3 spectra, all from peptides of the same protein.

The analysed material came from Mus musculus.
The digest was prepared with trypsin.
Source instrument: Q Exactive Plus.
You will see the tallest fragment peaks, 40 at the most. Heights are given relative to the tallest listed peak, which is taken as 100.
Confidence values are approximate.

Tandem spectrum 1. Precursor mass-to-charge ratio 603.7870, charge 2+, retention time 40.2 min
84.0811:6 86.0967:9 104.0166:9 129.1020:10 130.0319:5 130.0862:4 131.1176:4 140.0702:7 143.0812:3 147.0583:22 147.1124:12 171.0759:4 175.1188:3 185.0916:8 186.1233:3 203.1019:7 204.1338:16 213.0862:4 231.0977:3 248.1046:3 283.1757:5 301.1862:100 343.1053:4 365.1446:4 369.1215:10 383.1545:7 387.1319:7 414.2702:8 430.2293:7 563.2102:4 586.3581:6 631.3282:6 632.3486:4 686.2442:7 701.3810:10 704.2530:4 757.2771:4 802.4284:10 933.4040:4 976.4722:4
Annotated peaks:
mz,ion
147.1124,y1+ +K
204.1338,y2+ +G
301.1862,y3+ +P
414.2702,y4+ +L
586.3581,y6+ +TA
701.3810,y7+ +D
802.4284,y8+ +T
976.4722,y9+ +C(+71.04)
231.0977,b2+ +ET
129.1020,y1-H2O+
130.0862,y1-NH3+
186.1233,y2-H2O+
283.1757,y3-H2O+
213.0862,b2-H2O+
387.1319,b3-H2O+
704.2530,b6-H2O+
203.1019,a2+
84.0811,immonium K-NH3
86.0967,immonium L/I
Best match: ETC(+71.04)TDTALPGK
ID confidence: fairly high

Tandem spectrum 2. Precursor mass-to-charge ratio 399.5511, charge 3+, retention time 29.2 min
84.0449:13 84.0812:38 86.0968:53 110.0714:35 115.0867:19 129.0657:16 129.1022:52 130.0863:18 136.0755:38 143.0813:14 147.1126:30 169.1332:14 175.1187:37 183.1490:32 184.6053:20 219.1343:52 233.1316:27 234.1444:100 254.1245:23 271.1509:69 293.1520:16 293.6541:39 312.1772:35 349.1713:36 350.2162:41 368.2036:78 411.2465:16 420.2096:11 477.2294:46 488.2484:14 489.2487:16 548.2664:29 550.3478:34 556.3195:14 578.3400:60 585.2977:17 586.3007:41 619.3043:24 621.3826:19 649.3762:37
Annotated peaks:
mz,ion
147.1126,y1+ +K
234.1444,y2+ +S
349.1713,y3+ +N(+0.98)
420.2096,y4+ +A
477.2294,y5+ +G
548.2664,y6+ +A
619.3043,y7+ +A
271.1509,b2+ +NR
368.2036,b3+ +P
184.6053,b3++
233.1316,b4++ +P
578.3400,b5+ +L
649.3762,b6+ +A
129.1022,y1-H2O+
130.0863,y1-NH3+
254.1245,b2-NH3+
550.3478,a5+
621.3826,a6+
115.0867,int. AA-CO
129.0657,int. AG
143.0813,int. AA
84.0812,immonium K-NH3
86.0968,immonium L/I
Best match: NRPPLAAGAN(+0.98)SK
ID confidence: high

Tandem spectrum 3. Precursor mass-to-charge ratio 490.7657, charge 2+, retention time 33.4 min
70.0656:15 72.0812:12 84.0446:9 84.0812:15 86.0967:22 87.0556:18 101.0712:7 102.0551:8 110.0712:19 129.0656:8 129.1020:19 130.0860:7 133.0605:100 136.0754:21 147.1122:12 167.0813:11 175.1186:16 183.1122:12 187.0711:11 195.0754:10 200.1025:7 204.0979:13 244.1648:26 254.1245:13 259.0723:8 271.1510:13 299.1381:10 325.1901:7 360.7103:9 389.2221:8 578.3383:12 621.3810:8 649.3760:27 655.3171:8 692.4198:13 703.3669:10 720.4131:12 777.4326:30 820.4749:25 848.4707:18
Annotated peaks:
mz,ion
133.0605,y1+ +N
204.0979,y2+ +A
271.1510,b2+ +NR
578.3383,b5+ +PPL
649.3760,b6+ +A
325.1901,b6++
720.4131,b7+ +A
360.7103,b7++
777.4326,b8+ +G
389.2221,b8++
848.4707,b9+ +A
187.0711,y2-NH3+
254.1245,b2-NH3+
87.0556,a1+
621.3810,a6+
692.4198,a7+
820.4749,a9+
101.0712,int. AG-CO
129.0656,int. AG
200.1025,int. AAG
70.0656,immonium P
86.0967,immonium L/I
Best match: NRPPLAAGAN
ID confidence: high

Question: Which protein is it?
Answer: Lamina-associated polypeptide 2, isoforms alpha/zeta (Tmpo, Q61033).

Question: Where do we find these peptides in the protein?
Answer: NRPPLAAGAN (49-58), NRPPLAAGANSK (49-60), ETCTDTALPGK (252-262).

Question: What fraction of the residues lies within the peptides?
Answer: The covered part amounts to 23 of 693 residues (3%).